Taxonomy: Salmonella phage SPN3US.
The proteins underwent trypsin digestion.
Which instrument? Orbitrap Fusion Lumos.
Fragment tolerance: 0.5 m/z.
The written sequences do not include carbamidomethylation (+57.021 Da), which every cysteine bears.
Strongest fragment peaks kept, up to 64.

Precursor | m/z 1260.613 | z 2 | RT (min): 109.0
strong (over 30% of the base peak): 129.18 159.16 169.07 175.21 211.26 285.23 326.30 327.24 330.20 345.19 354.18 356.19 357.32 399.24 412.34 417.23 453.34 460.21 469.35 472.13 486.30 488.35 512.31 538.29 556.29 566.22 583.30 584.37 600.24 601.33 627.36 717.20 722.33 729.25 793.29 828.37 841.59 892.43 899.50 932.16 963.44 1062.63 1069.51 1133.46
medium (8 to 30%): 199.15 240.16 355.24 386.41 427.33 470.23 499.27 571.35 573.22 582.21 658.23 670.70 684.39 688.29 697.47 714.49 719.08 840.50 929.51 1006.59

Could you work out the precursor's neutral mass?
M = (m/z − 1.00728) × 2 = 2519.211 Da.

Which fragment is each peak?
175.21 y1 +R
345.19 y3 +AV
460.21 y4 +D
722.33 y6 +M[Oxidation]D
793.29 y7 +A
892.43 y8 +V
963.44 y9 +A
1062.63 y10 +V
1133.46 y11 +A
159.16 b2 +AS
488.35 b6
601.33 b7 +I
714.49 b8 +L
583.30 b7-H2O
697.47 b8-NH3
573.22 a7

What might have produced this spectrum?
- ASGANSILTELSNEAVAVAM[Oxidation]DDAVR | near certain, 99%

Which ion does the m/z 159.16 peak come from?
m/z 159.16 is due to b2, that is, the first 2 residues (AS), charge 1+.

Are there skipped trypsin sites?
It has none.

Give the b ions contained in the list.
b2, b6, b7 and b8.

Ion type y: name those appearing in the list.
y1, y3, y4, y6, y7, y8, y9, y10 and y11.